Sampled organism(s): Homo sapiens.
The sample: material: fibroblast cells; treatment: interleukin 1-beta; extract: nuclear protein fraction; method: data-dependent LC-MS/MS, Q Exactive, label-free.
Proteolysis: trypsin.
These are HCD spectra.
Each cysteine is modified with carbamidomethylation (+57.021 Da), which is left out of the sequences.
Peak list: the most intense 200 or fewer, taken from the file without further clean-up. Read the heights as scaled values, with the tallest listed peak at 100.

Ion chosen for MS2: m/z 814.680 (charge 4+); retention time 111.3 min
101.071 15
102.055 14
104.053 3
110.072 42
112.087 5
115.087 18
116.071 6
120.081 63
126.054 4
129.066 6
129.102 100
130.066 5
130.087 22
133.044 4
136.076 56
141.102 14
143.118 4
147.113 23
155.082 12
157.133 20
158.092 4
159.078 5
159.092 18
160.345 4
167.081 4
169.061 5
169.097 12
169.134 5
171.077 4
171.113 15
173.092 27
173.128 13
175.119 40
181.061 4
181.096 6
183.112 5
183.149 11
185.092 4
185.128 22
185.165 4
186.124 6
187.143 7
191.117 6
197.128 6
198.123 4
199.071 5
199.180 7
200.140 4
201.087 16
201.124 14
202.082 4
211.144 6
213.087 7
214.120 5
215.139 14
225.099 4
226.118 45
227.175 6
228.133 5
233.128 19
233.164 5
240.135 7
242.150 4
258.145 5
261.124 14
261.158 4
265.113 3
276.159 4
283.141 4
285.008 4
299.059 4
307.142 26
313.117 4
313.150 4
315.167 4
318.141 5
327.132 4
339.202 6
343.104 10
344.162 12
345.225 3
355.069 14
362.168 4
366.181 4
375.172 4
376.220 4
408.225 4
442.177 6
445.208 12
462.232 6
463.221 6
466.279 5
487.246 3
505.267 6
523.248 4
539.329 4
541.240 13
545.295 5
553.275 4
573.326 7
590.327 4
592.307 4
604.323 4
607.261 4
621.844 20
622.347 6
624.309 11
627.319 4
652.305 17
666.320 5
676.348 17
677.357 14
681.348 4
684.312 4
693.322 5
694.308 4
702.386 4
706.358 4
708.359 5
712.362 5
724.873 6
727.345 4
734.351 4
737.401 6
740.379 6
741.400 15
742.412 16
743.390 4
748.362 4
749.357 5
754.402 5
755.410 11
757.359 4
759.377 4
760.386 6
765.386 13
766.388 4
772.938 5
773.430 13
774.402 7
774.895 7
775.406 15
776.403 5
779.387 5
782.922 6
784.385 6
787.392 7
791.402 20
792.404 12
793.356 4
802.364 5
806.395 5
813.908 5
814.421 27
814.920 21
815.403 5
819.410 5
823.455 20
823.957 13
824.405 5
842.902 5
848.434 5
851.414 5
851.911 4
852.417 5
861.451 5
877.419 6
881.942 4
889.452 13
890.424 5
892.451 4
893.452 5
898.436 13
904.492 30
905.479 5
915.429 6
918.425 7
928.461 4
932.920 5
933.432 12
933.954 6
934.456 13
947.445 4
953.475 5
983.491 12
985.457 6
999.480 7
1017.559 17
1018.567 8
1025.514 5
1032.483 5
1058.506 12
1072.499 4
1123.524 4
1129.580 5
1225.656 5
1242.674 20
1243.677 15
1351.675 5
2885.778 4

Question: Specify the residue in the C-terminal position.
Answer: Lysine, K.

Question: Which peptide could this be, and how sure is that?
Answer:
1. IAESNHIKLSGSNPYTTVTPQIINSKWEK | confident, 99%

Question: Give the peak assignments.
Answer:
m/z 101.071: Imm-Q
m/z 102.055: Imm-E
m/z 110.072: Imm-H
m/z 129.102: y_1-H2O
m/z 130.066: y_2-NH3++
m/z 130.087: y_1-NH3
m/z 136.076: Imm-Y
m/z 147.113: y_1
m/z 157.133: a_2
m/z 159.092: Imm-W
m/z 185.128: b_2
m/z 258.145: y_2-H2O
m/z 276.159: y_2
m/z 315.167: int. INS
m/z 318.141: b_6-NH3++
m/z 339.202: int. PQI
m/z 362.168: int. PYT
m/z 445.208: y_3-NH3
m/z 462.232: y_3
m/z 573.326: y_9++
m/z 590.327: y_4
m/z 621.844: y_10++
m/z 622.347: y_10++ isotope
m/z 624.309: a_6
m/z 652.305: b_6
m/z 676.348: b_13++
m/z 724.873: b_14++
m/z 748.362: b_7-NH3
m/z 765.386: b_7
m/z 766.388: b_7 isotope
m/z 791.402: y_6
m/z 792.404: y_6 isotope
m/z 806.395: b_15++
m/z 889.452: b_25+++
m/z 898.436: b_17-H2O++
m/z 904.492: y_7
m/z 1017.559: y_8
m/z 1018.567: y_8 isotope
m/z 1225.656: y_10-NH3
m/z 1242.674: y_10
m/z 1243.677: y_10 isotope
m/z 1351.675: b_13

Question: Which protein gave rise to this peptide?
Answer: Alpha-actinin-4 (ACTN4, O43707), residues 597 to 625.

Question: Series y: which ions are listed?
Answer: y1, y2, y3, y4, y6, y7, y8, y9 and y10.

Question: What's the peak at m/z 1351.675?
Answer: For m/z 1351.675, the assignment is b_13: the first 13 residues (IAESNHIKLSGSN), charge 1+.